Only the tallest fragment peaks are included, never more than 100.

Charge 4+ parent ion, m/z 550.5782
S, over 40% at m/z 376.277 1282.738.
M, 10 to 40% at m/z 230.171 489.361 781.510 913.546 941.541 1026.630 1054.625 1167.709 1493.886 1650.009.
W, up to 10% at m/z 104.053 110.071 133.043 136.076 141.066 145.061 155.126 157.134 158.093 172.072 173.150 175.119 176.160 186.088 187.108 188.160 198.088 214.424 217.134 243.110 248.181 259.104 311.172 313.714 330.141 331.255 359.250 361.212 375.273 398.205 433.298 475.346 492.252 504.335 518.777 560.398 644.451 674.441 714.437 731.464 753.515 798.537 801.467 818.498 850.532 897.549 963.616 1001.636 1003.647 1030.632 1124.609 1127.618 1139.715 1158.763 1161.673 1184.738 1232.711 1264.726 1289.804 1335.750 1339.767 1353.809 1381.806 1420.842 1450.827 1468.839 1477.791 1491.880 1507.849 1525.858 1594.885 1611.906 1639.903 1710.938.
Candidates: {"[TMT6plex]-GK[TMT6plex]HC[Carbamidomethyl]ILDVSGNAIK[TMT6plex]": 0.99}
Modified residues: a TMT 6/10/11-plex tag on the N-terminus, a TMT 6/10/11-plex tag on K2, carbamidomethylation on C4 and a TMT 6/10/11-plex tag on K14
Elemental formula: C88[13C]12H170N23[15N]3O26S
Calculated monoisotopic mass: 2198.2814 Da
Error: +1.0 ppm
Bond coverage: 12 of 13
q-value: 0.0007
Observed mass: 2198.284 Da
Order not fixed by the main ion series: G1-K2
What each peak is:
* 110.071 = imm(H)
* 133.043 = imm(C(cam))
* 145.061 = int SG
* 158.093 = int NA-CO
* 172.072 = int GN
* 186.088 = int NA
* 187.108 = int VS
* 230.171 = cleaved tag
* 243.110 = int GNA
* 259.104 = int SGN
* 330.141 = int SGNA
* 359.250 = y1-NH3
* 376.277 = y1
* 489.361 = y2
* 560.398 = y3
* 644.451 = b2
* 674.441 = y4
* 714.437 = y5-NH3
* 731.464 = y5
* 753.515 = a3
* 781.510 = b3
* 801.467 = y6-NH3
* 818.498 = y6
* 913.546 = a4
* 941.541 = b4
* 1026.630 = a5
* 1054.625 = b5
* 1139.715 = a6
* 1167.709 = b6
* 1264.726 = b7-H2O
* 1282.738 = b7
* 1353.809 = a8
* 1381.806 = b8
* 1450.827 = b9-H2O
* 1468.839 = b9
* 1507.849 = b10-H2O
* 1525.858 = b10
* 1611.906 = a11
* 1639.903 = b11
* 1710.938 = b12

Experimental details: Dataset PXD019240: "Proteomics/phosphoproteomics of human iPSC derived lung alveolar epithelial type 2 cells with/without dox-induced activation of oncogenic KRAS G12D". The sample under study is from Homo sapiens. Recorded for this sample: strain: iPSC line with NKX2-1 GFP and SFTPC tdTomato reporters; material: iPSC-derived alveolar epithelial type 2 cells; genotype: doxycycline-inducible KRAS G12D in AAVS1; extract: whole proteome; tmt mix: doxycycline vs vehicle. Proteins were cut into peptides with trypsin. The instrument in this experiment was Q Exactive HF-X. Processing: isotope clusters collapsed and converted to charge 1; other peaks left as measured.